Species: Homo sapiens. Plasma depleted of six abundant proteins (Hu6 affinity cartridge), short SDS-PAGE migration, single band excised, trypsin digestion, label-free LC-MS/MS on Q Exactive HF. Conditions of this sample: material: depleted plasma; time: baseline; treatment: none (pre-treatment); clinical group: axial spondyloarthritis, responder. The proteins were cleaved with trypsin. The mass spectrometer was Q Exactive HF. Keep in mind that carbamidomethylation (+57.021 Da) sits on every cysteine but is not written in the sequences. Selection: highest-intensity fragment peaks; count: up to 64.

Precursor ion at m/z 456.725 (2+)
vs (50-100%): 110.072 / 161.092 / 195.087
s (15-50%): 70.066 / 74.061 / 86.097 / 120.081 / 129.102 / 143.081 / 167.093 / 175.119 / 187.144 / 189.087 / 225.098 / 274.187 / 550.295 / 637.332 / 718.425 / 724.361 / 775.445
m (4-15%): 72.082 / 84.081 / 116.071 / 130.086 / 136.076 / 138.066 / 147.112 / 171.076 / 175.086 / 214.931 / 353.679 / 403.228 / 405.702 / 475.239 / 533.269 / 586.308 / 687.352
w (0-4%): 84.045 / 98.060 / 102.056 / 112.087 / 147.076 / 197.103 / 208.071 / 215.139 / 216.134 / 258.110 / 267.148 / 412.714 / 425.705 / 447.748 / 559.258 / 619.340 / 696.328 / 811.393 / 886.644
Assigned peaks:
- 175.119: y1 +R
- 274.187: y2 +V
- 403.228: y3 +E
- 550.295: y4 +F
- 637.332: y5 +S
- 724.361: y6 +S
- 811.393: y7 +S
- 189.087: b2 +TS
- 533.269: y4-NH3
- 353.679: y6-H2O^2
- 171.076: b2-H2O
- 258.110: b3-H2O
- 74.061: a1
- 161.092: a2
- 72.082: imm(V)
- 84.045: imm(E-H2O)
- 102.056: imm(E)
- 112.087: imm(R-NH3)
- 120.081: imm(F)
Suggested sequence: TSSSFEVR
Confidence: 0.99
Modifications: none
Matched intensity: 39%
From protein: Sex hormone-binding globulin (SHBG, P04278)
Position in protein: 69-76
Precursor neutral mass: 911.435 Da
Order taken from the database: none